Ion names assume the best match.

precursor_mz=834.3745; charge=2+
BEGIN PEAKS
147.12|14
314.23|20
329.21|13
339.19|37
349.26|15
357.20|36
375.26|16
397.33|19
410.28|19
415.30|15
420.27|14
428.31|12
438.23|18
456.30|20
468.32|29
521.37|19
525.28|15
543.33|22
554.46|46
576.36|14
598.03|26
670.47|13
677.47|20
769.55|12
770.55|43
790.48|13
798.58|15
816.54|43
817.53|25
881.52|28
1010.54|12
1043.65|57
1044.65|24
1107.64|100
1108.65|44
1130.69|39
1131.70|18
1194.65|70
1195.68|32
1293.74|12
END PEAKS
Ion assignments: {"y1 +K": 147.12, "y5": 576.36, "y6 +T": 677.47, "y8 +GM[Oxidation]": 881.52, "y9 +E": 1010.54, "y10 +P": 1107.64, "y10++": 554.46, "y11 +S": 1194.65, "y11++": 598.03, "y12 +V": 1293.74, "b4": 375.26, "b4-H2O": 357.20, "b5-H2O": 456.30, "b6-H2O": 543.33, "b8-H2O": 769.55, "y10 13C": 1108.65, "y11 13C": 1195.68}
Ranking:
1. ETGSVSPEGM[Oxidation]TSENVK | very high, 99%
Modifications: oxidation on M10 | Share of listed intensity explained: 49% | Backbone bonds with an ion: 8 of 15 | From protein: Uncharacterized protein (TGME49_295080, A0A125YZ30) | Species: Toxoplasma gondii | Neutral mass: 1666.734 Da | Residues whose order the peaks leave open: E1-S4, G9-M10, S12-V15

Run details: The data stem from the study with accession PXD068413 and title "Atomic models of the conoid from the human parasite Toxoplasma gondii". Sampled organism(s): Toxoplasma gondii. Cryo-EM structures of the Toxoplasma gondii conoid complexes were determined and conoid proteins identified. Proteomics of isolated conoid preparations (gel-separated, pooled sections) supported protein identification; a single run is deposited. Protease: trypsin. Source instrument: Orbitrap Eclipse. MS2 resolution: low (0.5 m/z tolerance).